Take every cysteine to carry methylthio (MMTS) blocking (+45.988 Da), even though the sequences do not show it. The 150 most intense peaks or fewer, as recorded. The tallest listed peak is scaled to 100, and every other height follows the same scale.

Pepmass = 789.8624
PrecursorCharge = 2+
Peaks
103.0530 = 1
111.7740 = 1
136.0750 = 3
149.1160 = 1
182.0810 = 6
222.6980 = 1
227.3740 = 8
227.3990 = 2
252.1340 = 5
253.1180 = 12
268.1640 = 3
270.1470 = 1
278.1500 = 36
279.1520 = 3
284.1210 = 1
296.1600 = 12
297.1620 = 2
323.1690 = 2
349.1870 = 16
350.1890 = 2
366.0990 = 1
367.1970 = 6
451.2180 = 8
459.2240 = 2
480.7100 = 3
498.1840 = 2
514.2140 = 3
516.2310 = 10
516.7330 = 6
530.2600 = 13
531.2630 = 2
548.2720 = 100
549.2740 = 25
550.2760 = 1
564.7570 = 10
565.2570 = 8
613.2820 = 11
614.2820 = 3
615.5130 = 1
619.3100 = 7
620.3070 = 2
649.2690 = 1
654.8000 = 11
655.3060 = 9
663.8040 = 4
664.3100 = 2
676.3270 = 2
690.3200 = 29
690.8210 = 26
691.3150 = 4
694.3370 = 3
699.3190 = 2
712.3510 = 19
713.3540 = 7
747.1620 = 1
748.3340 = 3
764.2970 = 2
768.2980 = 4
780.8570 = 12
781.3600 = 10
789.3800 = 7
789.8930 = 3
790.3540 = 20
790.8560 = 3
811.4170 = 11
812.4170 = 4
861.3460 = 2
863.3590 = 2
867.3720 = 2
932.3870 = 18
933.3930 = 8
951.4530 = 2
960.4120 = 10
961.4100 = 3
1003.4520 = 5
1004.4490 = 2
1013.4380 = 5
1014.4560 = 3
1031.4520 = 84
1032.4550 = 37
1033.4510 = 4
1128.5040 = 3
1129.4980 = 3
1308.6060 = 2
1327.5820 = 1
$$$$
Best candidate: VPADTEVVCAPPTAY
Probability correct: 0.99
Mods: only the fixed ones
Chemical formula: C69H107N15O23S2
Mass error: -0.2 ppm
Intensity explained: 67%
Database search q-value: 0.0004
Protein match: Triosephosphate isomerase (TPI1, P60174)
Residues: 34-48
Protein's organism: Homo sapiens
Order not shown by the fragments: V1-A3, D4-E6, P12-T13
Assigned peaks: Y immonium = 136.0750; y_1 = 182.0810; internal PTA-H2O = 252.1340; y_2 = 253.1180; b_3 = 268.1640; internal PTA = 270.1470; internal PPT-H2O = 278.1500; internal PPT-H2O isotope = 279.1520; internal PAD = 284.1210; internal PPT = 296.1600; internal PPT isotope = 297.1620; internal APPT = 367.1970; y_4 = 451.2180; internal PADTE = 514.2140; y_5-H2O = 530.2600; y_5-H2O isotope = 531.2630; y_5 = 548.2720; y_5 isotope = 549.2740; y_5 2nd isotope = 550.2760; b_6 = 613.2820; b_6 isotope = 614.2820; y_6 = 619.3100; b_7-H2O = 694.3370; b_7 = 712.3510; b_7 isotope = 713.3540; y_7 = 768.2980; precursor-H2O 2+ = 780.8570; precursor-H2O 2+ isotope = 781.3600; b_8 = 811.4170; b_8 isotope = 812.4170; y_8 = 867.3720; b_9 = 960.4120; b_9 isotope = 961.4100; a_10 = 1003.4520; a_10 isotope = 1004.4490; b_10-H2O = 1013.4380; b_10 = 1031.4520; b_10 isotope = 1032.4550; b_10 2nd isotope = 1033.4510; b_11 = 1128.5040; b_11 isotope = 1129.4980; b_13-H2O = 1308.6060

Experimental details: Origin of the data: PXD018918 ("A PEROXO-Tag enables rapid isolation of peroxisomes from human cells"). The analysed material came from Homo sapiens. The study introduces a peroxisome-targeted 3XHA epitope tag (PEROXO-Tag) and an anti-HA immunoprecipitation workflow for rapid isolation of peroxisomes from HEK293T cells, characterised by proteomics. Experimental condition: strain: HEK293T; material: whole-cell lysate; extract: none (whole-cell digest); pool: Control-PEROXO and HA-PEROXO cells combined, high pH fractionated. The protease here was trypsin. Mass spectrometer used: Q Exactive HF-X.